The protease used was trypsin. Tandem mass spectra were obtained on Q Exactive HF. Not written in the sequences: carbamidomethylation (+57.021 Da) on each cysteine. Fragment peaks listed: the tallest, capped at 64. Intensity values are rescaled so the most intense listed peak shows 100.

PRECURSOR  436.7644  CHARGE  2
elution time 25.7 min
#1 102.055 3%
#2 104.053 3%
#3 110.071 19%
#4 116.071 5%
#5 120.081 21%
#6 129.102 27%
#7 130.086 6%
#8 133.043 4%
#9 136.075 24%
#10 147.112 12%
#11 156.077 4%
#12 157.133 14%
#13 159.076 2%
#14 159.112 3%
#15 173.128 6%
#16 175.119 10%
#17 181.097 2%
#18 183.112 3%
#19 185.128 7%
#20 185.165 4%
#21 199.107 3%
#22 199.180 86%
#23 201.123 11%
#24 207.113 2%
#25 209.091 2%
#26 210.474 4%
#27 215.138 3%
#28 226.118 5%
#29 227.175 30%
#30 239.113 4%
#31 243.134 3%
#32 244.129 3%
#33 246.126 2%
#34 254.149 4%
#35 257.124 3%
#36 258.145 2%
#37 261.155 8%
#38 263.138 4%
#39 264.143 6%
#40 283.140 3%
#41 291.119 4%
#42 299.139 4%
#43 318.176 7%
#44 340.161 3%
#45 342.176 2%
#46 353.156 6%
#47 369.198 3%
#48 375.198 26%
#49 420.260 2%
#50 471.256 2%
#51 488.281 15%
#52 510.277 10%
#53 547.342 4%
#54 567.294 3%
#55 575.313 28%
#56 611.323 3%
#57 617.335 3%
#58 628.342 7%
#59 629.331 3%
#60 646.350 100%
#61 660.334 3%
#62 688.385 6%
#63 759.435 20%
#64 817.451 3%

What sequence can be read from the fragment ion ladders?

From precursor m/z 436.7644 and charge 2+, the neutral mass comes to 871.514 Da.

Start at 19.018 (water plus a proton) and follow the y series from the C-terminus:
y1 147.112: +128.094 = K
y2 261.155: +114.043 = N
y3 318.176: +57.021 = G
y4 375.198: +57.022 = G
y5 488.281: +113.083 = L/I
y6 575.313: +87.032 = S
y7 646.350: +71.037 = A
y8 759.435: +113.085 = L/I
From the last y ion to the intact peptide (MH+): 113.09 = L/I

The matching peptide is LLASLGGNK; 871.513 Da is its calculated mass. Note that the steps do not separate L from I.

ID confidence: 0.99
Fragment matches: 646.350 = y7 | 199.180 = a2 | 227.175 = b2 | 575.313 = y6 | 129.102 = y1-H2O | 375.198 = y4 | 759.435 = y8 | 488.281 = y5 | 157.133 = internal-LA-CO | 147.112 = y1 | 201.123 = internal-SL | 261.155 = y2 | 185.128 = internal-LA | 628.342 = y7-H2O | 318.176 = y3 | 130.086 = y1-NH3 | 173.128 = internal-SL-CO | 244.129 = y2-NH3 | 183.112 = internal-SL-H2O | 471.256 = y5-NH3 | 159.076 = internal-AS | 258.145 = internal-SLG | 342.176 = internal-LGGN